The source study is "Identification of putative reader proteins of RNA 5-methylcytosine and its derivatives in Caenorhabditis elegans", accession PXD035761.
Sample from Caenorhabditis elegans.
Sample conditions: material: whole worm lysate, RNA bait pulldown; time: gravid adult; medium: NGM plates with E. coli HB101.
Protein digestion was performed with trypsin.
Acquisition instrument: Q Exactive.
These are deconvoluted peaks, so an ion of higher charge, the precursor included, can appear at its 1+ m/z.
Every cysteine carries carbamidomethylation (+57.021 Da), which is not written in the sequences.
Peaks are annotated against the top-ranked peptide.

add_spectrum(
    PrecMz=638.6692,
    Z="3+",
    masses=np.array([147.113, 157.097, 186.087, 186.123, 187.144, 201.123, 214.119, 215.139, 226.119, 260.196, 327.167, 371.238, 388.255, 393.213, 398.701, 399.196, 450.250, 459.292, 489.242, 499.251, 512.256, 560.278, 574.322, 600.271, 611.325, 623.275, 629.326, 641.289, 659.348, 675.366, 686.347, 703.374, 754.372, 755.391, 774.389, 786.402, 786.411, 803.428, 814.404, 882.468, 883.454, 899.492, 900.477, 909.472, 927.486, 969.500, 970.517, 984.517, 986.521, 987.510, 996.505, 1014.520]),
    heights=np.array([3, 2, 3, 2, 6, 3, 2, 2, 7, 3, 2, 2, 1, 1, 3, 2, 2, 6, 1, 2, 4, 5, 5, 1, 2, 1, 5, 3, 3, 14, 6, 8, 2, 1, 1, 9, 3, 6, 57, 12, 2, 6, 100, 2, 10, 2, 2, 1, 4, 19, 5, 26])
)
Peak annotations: 147.113 [y1], 186.087 [int(GQ)], 186.123 [b3^2], 187.144 [a2], 201.123 [int(IS)], 215.139 [b2], 226.119 [int(PQ)], 260.196 [y2], 327.167 [int(PQT)], 371.238 [b3], 388.255 [y3], 393.213 [y7-H2O^2], 398.701 [b7-H2O^2], 399.196 [b7-NH3^2], 459.292 [y4], 499.251 [b9-NH3^2], 574.322 [y5], 629.326 [b5], 641.289 [int(PQTDAQ)], 675.366 [y6], 686.347 [b6], 786.402 [y7-NH3], 786.411 [a7], 803.428 [y7], 814.404 [b7], 882.468 [y8-H2O], 883.454 [y8-NH3], 899.492 [a8], 900.477 [y8], 909.472 [b8-H2O], 927.486 [b8], 969.500 [y9-H2O], 986.521 [a9], 987.510 [y9], 996.505 [b9-H2O], 1014.520 [b9]
Candidates, best first:
1) TIREEGQISPQTDAQLK (confidence 0.99)
Calculated mass: 1912.9854 Da; Protein: ATP synthase subunit alpha, mitochondrial (atp-1, Q9XXK1); Species: Caenorhabditis elegans; Measured neutral mass: 1912.986 Da; Residues the ladder does not order: T1-I2